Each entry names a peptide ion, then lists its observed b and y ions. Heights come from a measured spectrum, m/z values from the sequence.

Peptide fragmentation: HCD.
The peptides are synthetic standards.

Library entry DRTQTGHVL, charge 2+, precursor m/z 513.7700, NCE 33
132.102, 1 y1 / 231.170, 8 y2 / 368.229, 3 y3 / 398.688, 100 b7++ / 448.223, 12 b8++ / 456.257, 5 y8++ / 501.242, 2 b4 / 602.289, 4 b5 / 659.311, 53 b6 / 796.370, 38 b7

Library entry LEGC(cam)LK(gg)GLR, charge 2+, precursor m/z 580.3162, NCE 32
175.119, 14 y1 / 243.134, 23 b2 / 288.203, 3 y2 / 300.155, 4 b3 / 345.224, 29 y3 / 350.727, 2 y5++ / 430.742, 4 y6++ / 459.253, 8 y7++ / 460.186, 2 b4 / 573.270, 3 b5 /
587.362, 25 y4 / 700.446, 22 y5 / 815.408, 2 b6 / 860.477, 13 y6 / 917.499, 100 y7 / 1046.541, 24 y8

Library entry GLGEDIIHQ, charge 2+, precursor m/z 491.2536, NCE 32
171.113, 45 b2 / 228.134, 15 b3 / 284.135, 3 y2 / 357.177, 1 b4 / 397.219, 70 y3 / 462.743, 2 y8++ / 510.303, 23 y4 / 625.330, 26 y5 / 754.373, 8 y6 / 811.394, 100 y7

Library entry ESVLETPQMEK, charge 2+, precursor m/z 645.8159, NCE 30
147.113, 15 y1 / 217.082, 26 b2 / 276.155, 8 y2 / 316.150, 28 b3 / 407.196, 18 y3 / 429.234, 6 b4 / 488.244, 4 y8++ / 535.254, 4 y4 / 632.307, 100 y5 / 733.355, 92 y6 /
862.398, 98 y7 / 975.482, 93 y8 / 1074.550, 15 y9

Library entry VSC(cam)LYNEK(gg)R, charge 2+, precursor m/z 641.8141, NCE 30
175.119, 9 y1 / 187.108, 8 b2 / 347.138, 14 b3 / 412.206, 2 y5++ / 417.257, 13 y2 / 460.222, 5 b4 / 468.749, 1 y6++ / 546.299, 10 y3 / 548.764, 22 y7++ / 592.280, 19 y8++ /
623.286, 1 b5 / 660.342, 45 y4 / 823.406, 100 y5 / 936.490, 47 y6 / 1096.520, 21 y7 / 1183.552, 12 y8

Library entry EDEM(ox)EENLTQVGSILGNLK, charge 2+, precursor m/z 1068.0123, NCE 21
431.261, 40 y4 / 544.345, 36 y5 / 650.197, 15 b5 / 657.429, 14 y6 / 744.461, 23 y7 / 779.240, 20 b6 / 801.483, 100 y8 / 893.283, 17 b7 / 900.551, 52 y9 / 945.977, 13 y17++ /
1006.367, 36 b8 / 1028.610, 35 y10 / 1107.415, 16 b9 / 1129.658, 76 y11 / 1235.473, 13 b10 / 1242.742, 15 y12 / 1334.542, 51 b11 / 1356.785, 36 y13 / 1485.827, 19 y14 / 1704.763, 15 b15

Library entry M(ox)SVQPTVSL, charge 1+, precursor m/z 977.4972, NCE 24
235.075, 5 b2 / 318.202, 1 y3 / 334.143, 8 b3 / 462.202, 39 b4 / 516.303, 100 y5 / 559.254, 2 b5 / 644.361, 23 y6 / 660.302, 8 b6 / 743.430, 3 y7 / 759.371, 77 b7 /
846.403, 18 b8

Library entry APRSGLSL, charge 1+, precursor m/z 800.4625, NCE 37
169.097, 44 b2 / 219.134, 33 y2 / 325.198, 100 b3 / 469.252, 17 b5 / 582.336, 17 b6 / 632.373, 22 y6 / 669.368, 72 b7 / 729.425, 28 y7

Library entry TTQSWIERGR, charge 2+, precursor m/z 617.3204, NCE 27
175.119, 30 y1 / 203.103, 35 b2 / 232.140, 29 y2 / 388.242, 100 y3 / 408.727, 16 y6++ / 418.193, 16 b4 / 452.243, 12 y7++ / 516.273, 46 y8++ / 517.284, 14 y4 / 566.797, 47 y9++ /
604.273, 10 b5 / 630.368, 25 y5 / 846.399, 17 b7 / 903.480, 26 y7 / 1002.500, 16 b8 / 1031.538, 10 y8 / 1059.522, 28 b9

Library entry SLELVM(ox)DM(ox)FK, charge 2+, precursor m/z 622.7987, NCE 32
147.113, 5 y1 / 201.123, 100 b2 / 294.181, 9 y2 / 330.166, 60 b3 / 352.143, 1 y5++ / 401.677, 12 y6++ / 441.217, 13 y3 / 443.250, 12 b4 / 458.219, 4 y7++ / 542.318, 2 b5 /
556.244, 23 y4 / 703.279, 51 y5 / 802.347, 51 y6 / 915.431, 35 y7 / 1044.474, 31 y8

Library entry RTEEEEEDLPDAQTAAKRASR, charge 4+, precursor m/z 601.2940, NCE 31
175.119, 2 y1 / 387.199, 2 b3 / 424.565, 31 y12+++ / 430.757, 2 y8++ / 452.188, 1 b7++ / 462.260, 2 y13+++ / 494.786, 3 y9++ / 509.702, 1 b8++ / 516.241, 4 b4 / 530.305, 18 y10++ /
587.818, 15 y11++ / 636.344, 100 y12++ / 645.284, 9 b5 / 692.886, 6 y13++ / 750.400, 7 y14++ / 774.326, 9 b6 / 814.921, 2 y15++ / 903.369, 2 b7 / 1018.396, 26 b8 / 1131.480, 6 b9

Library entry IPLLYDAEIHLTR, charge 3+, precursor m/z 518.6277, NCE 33
175.119, 13 y1 / 211.144, 100 b2 / 263.658, 35 y4++ / 276.167, 19 y2 / 320.200, 24 y5++ / 324.228, 36 b3 / 384.722, 2 y6++ / 389.251, 38 y3 / 420.240, 32 y7++ / 437.312, 4 b4 /
477.754, 33 y8++ / 526.310, 74 y4 / 559.285, 90 y9++ / 615.828, 98 y10++ / 639.394, 36 y5 / 672.370, 37 y11++ / 715.403, 2 b6 / 720.896, 17 y12++ / 768.436, 23 y6 / 786.440, 2 b7 /
839.473, 32 y7 / 915.482, 5 b8 / 954.500, 53 y8 / 1117.564, 42 y9 / 1230.648, 12 y10 / 1343.732, 2 y11

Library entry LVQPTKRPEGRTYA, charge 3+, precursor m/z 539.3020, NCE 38
213.160, 11 b2 / 253.118, 2 y2 / 341.218, 2 b3 / 475.246, 5 y8++ / 539.294, 10 y9++ / 567.289, 8 y5 / 589.817, 10 y10++ / 638.344, 100 y11++ / 702.373, 41 y12++ / 751.907, 15 y13++ /
793.384, 13 y7

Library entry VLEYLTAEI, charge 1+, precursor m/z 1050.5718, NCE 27
213.160, 42 b2 / 342.202, 95 b3 / 505.266, 100 b4 / 618.350, 51 b5 / 719.397, 30 b6 / 790.435, 53 b7 / 919.477, 43 b8